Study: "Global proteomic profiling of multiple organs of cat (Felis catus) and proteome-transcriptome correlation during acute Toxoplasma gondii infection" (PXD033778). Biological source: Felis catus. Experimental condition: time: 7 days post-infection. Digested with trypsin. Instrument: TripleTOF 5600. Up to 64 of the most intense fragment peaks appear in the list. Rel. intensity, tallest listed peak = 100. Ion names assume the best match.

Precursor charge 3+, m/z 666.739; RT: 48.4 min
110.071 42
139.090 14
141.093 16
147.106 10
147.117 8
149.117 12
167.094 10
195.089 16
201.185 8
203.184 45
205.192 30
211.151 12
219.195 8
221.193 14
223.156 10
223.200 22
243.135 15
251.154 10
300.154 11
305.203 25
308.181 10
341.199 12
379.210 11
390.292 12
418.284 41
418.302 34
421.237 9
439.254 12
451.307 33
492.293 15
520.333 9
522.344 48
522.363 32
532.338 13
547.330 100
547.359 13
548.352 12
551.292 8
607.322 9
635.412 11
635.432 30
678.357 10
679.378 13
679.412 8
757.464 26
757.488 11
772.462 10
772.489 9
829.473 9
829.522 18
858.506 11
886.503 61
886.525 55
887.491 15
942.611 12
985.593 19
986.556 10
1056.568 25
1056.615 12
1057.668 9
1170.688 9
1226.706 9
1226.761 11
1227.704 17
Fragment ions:
522.363  y2 +AK[+304.2054]
635.432  y3 +L
772.489  y4 +H
829.522  y5 +G
942.611  y6 +L
418.302  b1 +[+304.2054]-I
547.330  b2 +E
757.488  b4 +PL
886.525  b5 +E
985.593  b6 +V
1056.615  b7 +A
1226.706  b9 +LG
548.352  y8-17^2+
300.154  int. EVA
379.210  int. ALGH
439.254  int. PLEV
110.071  imm H
Match: [+304.2054]-IEPLEVALGHLAK[+304.2054]
Reliability: 0.99
Other possibilities: n/a
Formula: C78[13C]14H156N22[15N]2O24
Monoisotopic mass: 1997.2135 Da
Bonds covered: 10 of 12
Protein match: Titin (TTN, A0ABI8A553)
Position in protein: 4694-4706
Neutral mass: 1997.195 Da
Residues whose order the peaks leave open: P3-L4, A12-K13